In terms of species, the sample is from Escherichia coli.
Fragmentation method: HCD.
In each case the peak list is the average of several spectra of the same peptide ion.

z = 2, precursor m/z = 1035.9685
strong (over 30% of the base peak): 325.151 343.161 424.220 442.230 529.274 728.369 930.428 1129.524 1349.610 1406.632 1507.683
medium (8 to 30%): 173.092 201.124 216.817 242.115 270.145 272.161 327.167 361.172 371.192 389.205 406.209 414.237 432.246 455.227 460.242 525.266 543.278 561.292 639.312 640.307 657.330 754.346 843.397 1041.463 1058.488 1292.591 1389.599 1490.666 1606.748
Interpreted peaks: 201.124 -> b2, 272.161 -> b3
Plausible peptides:
1. VTASHTTAM(ox)HSYNGAYTSR | 0.60
2. something unlisted | 0.40